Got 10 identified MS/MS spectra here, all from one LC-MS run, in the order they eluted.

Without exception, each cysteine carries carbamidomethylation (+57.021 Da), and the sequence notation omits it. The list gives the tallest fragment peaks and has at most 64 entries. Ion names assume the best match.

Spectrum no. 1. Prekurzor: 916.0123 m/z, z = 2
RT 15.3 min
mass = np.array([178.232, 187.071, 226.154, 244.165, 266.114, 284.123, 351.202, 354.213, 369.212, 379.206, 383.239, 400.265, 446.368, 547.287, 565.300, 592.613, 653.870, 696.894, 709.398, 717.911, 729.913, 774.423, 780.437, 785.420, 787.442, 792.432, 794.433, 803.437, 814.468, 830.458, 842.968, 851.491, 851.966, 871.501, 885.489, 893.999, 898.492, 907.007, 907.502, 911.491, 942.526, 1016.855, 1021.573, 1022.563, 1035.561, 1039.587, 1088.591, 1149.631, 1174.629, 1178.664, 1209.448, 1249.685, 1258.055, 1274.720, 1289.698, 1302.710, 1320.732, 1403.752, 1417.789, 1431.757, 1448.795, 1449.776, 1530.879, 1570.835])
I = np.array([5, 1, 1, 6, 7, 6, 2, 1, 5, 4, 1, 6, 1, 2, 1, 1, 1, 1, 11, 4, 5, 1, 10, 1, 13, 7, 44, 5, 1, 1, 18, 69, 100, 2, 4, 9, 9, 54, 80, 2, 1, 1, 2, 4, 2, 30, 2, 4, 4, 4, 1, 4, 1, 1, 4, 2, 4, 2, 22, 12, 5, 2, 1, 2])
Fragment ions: b2 (187.071), y2-H2O (226.154), y2 (244.165), b3-H2O (266.114), b3 (284.123), y3-NH3 (383.239), y3 (400.265), b6-H2O (547.287), b6 (565.300), y14-NH3^2+ (709.398), y14^2+ (717.911), b8-H2O (774.423), b16-H2O^2+ (785.420), b8 (792.432), b16^2+ (794.433), y7 (814.468), b17^2+ (842.968), y17^2+ (851.491), y8 (871.501), prec-H2O^2+ (907.007), prec-NH3^2+ (907.502), y9 (942.526), y10-H2O (1021.573), y10-NH3 (1022.563), y10 (1039.587), b12 (1088.591), y11-NH3 (1178.664), y12-NH3 (1249.685), a14 (1274.720), b14 (1302.710), y13-NH3 (1320.732), a15 (1403.752), y14-NH3 (1417.789), b15 (1431.757), y15-NH3 (1530.879), b16-NH3 (1570.835)
Proposed sequence: EGPLPAARPAGATLERPK (confidence 0.99)

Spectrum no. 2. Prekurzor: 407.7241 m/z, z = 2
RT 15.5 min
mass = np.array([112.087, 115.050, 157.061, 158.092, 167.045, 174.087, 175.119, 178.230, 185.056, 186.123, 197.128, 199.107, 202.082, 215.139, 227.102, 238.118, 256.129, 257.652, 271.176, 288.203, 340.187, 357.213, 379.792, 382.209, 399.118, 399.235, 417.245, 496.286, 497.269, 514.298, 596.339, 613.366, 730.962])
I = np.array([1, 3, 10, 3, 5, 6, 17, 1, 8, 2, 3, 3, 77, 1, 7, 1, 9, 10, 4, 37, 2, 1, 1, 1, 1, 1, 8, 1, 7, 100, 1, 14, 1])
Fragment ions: immonium R-NH3 (112.087), y1-NH3 (158.092), a2 (174.087), y1 (175.119), b2-NH3 (185.056), internal VP (197.128), internal PE-CO (199.107), b2 (202.082), internal PE (227.102), y4^2+ (257.652), y2-NH3 (271.176), y2 (288.203), internal PEL (340.187), y3-H2O (399.235), y3 (417.245), y4-H2O (496.286), y4-NH3 (497.269), y4 (514.298), y5-NH3 (596.339), y5 (613.366)
Proposed sequence: SNVPELR (confidence 0.99)

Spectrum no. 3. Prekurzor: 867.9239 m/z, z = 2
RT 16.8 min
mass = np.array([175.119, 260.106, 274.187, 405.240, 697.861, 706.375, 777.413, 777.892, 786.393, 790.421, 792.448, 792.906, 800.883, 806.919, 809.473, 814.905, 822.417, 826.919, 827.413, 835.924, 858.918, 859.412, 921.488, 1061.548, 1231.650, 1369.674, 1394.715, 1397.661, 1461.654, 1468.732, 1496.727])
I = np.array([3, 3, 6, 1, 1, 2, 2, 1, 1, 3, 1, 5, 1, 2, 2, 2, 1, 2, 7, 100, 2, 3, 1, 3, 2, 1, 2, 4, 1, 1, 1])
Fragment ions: y1 (175.119), b2 (260.106), y2 (274.187), y6-NH3 (792.448), y6 (809.473), prec-CH4SO^2+ (835.924), prec-H2O^2+ (858.918), prec-NH3^2+ (859.412), y7-NH3 (921.488), b12-CH4SO (1397.661), b12 (1461.654), b13-CH4SO (1496.727)
Proposed sequence: VCYGLGM(ox)EHLREVR (confidence 0.90)

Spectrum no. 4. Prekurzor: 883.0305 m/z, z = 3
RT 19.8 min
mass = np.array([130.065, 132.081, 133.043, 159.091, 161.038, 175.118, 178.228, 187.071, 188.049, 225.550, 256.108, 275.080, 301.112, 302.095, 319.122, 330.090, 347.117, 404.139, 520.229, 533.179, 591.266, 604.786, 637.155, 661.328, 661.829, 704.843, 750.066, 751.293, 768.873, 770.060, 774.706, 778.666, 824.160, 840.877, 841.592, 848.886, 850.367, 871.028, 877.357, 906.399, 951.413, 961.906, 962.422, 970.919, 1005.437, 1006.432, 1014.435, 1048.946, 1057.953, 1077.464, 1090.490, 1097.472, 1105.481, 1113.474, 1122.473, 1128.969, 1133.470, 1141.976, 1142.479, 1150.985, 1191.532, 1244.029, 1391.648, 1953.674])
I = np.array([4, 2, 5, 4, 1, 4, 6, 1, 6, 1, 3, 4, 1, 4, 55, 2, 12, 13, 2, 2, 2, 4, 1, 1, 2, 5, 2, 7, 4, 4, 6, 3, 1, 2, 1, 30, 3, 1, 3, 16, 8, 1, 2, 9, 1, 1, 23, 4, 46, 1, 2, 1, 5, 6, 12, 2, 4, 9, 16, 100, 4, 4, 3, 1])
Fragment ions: a1 (133.043), immonium W (159.091), y1 (175.118), internal GE (187.071), internal GGC (275.080), a2 (319.122), b2 (347.117), b3 (404.139), y5 (520.229), b4 (533.179), y6 (591.266), y11^2+ (604.786), y12^2+ (661.328), y13^2+ (704.843), y7 (751.293), y14^2+ (768.873), y15^2+ (848.886), y8 (850.367), prec-NH3^3+ (877.357), y16^2+ (906.399), y9 (951.413), y17-H2O^2+ (961.906), y17^2+ (970.919), y18-H2O^2+ (1005.437), y18^2+ (1014.435), y19-H2O^2+ (1048.946), y19^2+ (1057.953), y10-NH3 (1090.490), y20-H2O^2+ (1113.474), y20^2+ (1122.473), y21-H2O^2+ (1141.976), y21-NH3^2+ (1142.479), y21^2+ (1150.985), y11-NH3 (1191.532), y22^2+ (1244.029), y13-NH3 (1391.648)
Proposed sequence: CWGESSEDCQSLTRTVCAGGCAR (confidence 0.99)

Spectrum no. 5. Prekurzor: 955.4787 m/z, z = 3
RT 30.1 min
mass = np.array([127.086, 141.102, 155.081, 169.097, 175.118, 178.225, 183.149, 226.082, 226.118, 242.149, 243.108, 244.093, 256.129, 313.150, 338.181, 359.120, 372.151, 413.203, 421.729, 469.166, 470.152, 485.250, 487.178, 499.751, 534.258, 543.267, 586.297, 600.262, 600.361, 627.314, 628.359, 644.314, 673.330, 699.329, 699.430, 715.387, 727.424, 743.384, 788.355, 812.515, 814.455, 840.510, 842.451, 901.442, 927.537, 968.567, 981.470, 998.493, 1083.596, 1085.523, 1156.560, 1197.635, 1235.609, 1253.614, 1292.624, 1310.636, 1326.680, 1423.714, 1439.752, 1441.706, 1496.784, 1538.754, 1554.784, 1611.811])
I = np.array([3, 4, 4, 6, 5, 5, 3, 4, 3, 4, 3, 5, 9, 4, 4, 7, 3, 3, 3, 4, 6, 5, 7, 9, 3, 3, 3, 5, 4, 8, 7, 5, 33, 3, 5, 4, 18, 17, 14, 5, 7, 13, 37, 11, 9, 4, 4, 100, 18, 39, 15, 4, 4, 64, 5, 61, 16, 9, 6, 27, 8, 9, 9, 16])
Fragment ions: internal GP-CO (127.086), internal PA-CO (141.102), internal GP (155.081), internal PA (169.097), y1 (175.118), internal NE-H2O (226.082), internal PQ (226.118), internal IQ (242.149), internal QN (243.108), internal NE (244.093), internal PAS (256.129), a3 (313.150), y2 (338.181), internal NED (359.120), internal QNE (372.151), internal SPLD (413.203), b7^2+ (421.729), y3 (485.250), internal QNED (487.178), y8^2+ (499.751), y9-H2O^2+ (534.258), y9^2+ (543.267), y4 (586.297), y11^2+ (627.314), internal PQRFV (628.359), b5 (644.314), y5 (673.330), a6 (715.387), internal PQRFVV (727.424), b6 (743.384), y6 (788.355), a7 (814.455), b7 (842.451), y7 (901.442), y8-NH3 (981.470), y8 (998.493), b9 (1083.596), y9 (1085.523), y10 (1156.560), b10 (1197.635), y11-H2O (1235.609), y11 (1253.614), y12-H2O (1292.624), y12 (1310.636), b11 (1326.680), y13 (1423.714), b12 (1441.706), y14 (1538.754), b13 (1554.784), b14 (1611.811)
Proposed sequence: DPQRFVVIQNEDLGPASPLDSTFYR (confidence 0.98)

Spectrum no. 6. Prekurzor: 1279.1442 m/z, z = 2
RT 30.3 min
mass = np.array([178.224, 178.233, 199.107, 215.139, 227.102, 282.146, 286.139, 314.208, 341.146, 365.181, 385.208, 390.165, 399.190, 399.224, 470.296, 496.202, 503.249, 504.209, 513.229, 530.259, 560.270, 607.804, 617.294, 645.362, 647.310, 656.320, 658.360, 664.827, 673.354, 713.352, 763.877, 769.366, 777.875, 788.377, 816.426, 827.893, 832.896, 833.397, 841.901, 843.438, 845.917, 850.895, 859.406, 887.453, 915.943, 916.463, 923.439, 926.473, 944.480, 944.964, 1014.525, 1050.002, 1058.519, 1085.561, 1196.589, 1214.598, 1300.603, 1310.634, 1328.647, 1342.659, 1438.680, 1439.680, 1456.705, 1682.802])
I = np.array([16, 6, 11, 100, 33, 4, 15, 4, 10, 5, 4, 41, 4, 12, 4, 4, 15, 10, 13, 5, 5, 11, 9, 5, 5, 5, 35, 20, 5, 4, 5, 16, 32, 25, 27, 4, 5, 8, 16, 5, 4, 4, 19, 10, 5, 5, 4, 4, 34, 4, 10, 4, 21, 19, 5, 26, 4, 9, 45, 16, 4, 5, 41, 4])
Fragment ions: y2 (215.139), internal PPS (282.146), internal PST (286.139), y3 (314.208), internal ENP (341.146), internal GLDV (385.208), internal PEY (390.165), internal PTAE (399.190), internal LGLD (399.224), internal PEYL (503.249), internal NPEY (504.209), internal PTAEN (513.229), internal PPSTF (530.259), internal PEYLG (560.270), internal PPSTFK (658.360), internal PEYLGL (673.354), b17-H2O^2+ (832.896), b17-NH3^2+ (833.397), b17^2+ (841.901), b9 (843.438), b18^2+ (923.439), b10-H2O (926.473), b10 (944.480), b13-NH3 (1196.589), b14 (1342.659), b15-H2O (1438.680), b15-NH3 (1439.680), b15 (1456.705), b17 (1682.802)
Proposed sequence: GAPPSTFKGTPTAENPEYLGLDVPV (confidence 0.90)

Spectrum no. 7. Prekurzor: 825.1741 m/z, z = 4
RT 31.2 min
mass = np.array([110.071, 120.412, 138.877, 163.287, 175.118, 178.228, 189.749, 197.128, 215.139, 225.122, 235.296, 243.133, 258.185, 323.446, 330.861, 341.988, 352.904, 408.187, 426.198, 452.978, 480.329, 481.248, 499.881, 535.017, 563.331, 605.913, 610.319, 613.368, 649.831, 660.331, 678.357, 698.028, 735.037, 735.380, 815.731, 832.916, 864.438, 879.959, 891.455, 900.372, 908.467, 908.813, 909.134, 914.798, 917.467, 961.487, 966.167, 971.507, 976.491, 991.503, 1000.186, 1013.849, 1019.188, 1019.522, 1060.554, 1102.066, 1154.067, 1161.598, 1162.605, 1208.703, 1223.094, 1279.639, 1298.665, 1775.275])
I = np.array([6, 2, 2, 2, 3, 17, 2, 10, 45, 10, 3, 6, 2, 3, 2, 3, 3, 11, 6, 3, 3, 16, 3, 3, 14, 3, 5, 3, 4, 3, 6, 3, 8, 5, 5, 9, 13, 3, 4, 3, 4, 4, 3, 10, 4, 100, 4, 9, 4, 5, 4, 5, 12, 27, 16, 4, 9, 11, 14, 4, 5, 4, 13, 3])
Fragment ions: immonium H (110.071), y1 (175.118), internal VP (197.128), a2 (215.139), b2-H2O (225.122), b2 (243.133), b5-H2O (426.198), y7^2+ (481.248), y4 (563.331), b7-H2O (610.319), y10^2+ (649.831), y5 (678.357), y6 (864.438), y7 (961.487), b18-H2O^2+ (991.503), y25^3+ (1000.186), y26^3+ (1019.188), y16-H2O^2+ (1019.522), y8 (1060.554), y18^2+ (1154.067), y9 (1161.598), y9 isotope (1162.605), y10 (1298.665)
Proposed sequence: ELGSGLALIHHNTHLCFVHTVPWDQLFR (confidence 0.90)

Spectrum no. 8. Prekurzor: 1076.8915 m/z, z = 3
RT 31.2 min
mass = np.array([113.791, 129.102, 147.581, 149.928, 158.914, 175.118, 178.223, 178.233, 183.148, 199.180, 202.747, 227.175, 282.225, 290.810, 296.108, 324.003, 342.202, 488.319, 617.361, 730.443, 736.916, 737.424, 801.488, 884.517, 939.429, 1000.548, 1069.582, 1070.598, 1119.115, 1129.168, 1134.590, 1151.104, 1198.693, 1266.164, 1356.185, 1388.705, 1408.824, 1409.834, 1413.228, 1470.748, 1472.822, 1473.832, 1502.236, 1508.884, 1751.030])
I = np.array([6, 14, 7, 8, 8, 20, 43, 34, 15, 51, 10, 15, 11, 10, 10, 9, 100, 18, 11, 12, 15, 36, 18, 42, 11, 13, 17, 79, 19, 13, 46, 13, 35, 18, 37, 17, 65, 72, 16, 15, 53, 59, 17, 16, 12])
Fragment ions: y1 (175.118), a2 (199.180), b2 (227.175), b3 (342.202), y4 (488.319), y5 (617.361), y6 (730.443), y12^2+ (736.916), y7 (801.488), y8-CH4SO (884.517), y18^2+ (1000.548), y9-CH4SO (1070.598), y9 (1134.590), y10-CH4SO (1198.693), y12-CH4SO (1408.824), y12-CH4SO isotope (1409.834), y12 (1472.822), y12 isotope (1473.832)
Proposed sequence: LLDIDETEYHADGGKVPIKWM(ox)ALESILR (confidence 0.90)

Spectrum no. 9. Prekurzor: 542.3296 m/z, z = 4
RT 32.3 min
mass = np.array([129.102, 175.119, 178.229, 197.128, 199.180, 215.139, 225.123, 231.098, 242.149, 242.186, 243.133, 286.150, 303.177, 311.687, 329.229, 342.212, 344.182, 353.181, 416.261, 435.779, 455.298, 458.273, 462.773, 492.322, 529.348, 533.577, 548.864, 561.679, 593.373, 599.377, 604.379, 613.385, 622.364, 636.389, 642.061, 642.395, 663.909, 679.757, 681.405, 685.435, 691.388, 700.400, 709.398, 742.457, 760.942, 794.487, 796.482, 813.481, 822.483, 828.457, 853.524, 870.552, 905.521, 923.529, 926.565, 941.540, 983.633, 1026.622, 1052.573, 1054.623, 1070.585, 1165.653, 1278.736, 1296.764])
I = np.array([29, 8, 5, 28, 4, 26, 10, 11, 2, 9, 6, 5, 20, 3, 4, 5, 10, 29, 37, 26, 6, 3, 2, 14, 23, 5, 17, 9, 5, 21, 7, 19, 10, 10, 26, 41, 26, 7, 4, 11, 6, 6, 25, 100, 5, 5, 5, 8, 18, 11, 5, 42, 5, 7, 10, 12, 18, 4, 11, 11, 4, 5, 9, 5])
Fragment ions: y1 (175.119), a2 (215.139), b2-H2O (225.123), internal TE (231.098), internal LQ (242.149), internal LK (242.186), b2 (243.133), y2-NH3 (286.150), y2 (303.177), b5-H2O^2+ (311.687), internal KGGV (342.212), internal LTE (344.182), b3-H2O (353.181), y3 (416.261), y8^2+ (435.779), internal RSLT (458.273), y9^2+ (492.322), y4 (529.348), y10^2+ (548.864), y15^3+ (561.679), y16^3+ (599.377), y11-H2O^2+ (604.379), y11^2+ (613.385), b5-H2O (622.364), y17^3+ (642.061), y17^3+ isotope (642.395), y12^2+ (663.909), y18^3+ (679.757), y6 (685.435), b6-H2O (709.398), y7 (742.457), b14-H2O^2+ (760.942), b7-H2O (822.483), y8-NH3 (853.524), y8 (870.552), b8-H2O (923.529), b8 (941.540), y9 (983.633), b9-H2O (1052.573), b9 (1070.585), b10-H2O (1165.653), b11-H2O (1278.736)
Proposed sequence: ELQLRSLTEILKGGVLIQR (confidence 0.99)

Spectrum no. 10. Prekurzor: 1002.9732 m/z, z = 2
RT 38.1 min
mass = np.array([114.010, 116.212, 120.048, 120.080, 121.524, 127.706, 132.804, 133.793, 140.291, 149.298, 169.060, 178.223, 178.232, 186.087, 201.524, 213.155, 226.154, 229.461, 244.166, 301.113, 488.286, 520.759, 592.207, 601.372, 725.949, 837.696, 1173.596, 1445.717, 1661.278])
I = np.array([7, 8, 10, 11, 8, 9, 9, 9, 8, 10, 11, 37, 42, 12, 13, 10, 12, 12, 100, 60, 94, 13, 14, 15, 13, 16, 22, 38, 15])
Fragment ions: immonium F (120.080), b2-NH3 (169.060), b2 (186.087), y2-H2O (226.154), y2 (244.166), b3 (301.113), y4 (488.286), y5 (601.372), y9 (1173.596)
Proposed sequence: GQDLM(ox)GDVYFFDIPFPK (confidence 0.90)

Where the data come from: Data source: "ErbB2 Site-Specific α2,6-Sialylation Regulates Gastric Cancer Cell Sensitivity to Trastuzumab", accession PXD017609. This one is from Homo sapiens. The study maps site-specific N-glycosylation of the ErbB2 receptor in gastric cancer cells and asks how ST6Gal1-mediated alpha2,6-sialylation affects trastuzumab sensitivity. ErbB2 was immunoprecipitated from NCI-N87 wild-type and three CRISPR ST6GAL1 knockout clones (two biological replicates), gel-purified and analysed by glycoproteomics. Recorded for this sample: material: ErbB2 immunoprecipitate, gel band. Proteolytic enzyme: trypsin. Spectra were acquired by HCD fragmentation; the instrument was Orbitrap Fusion.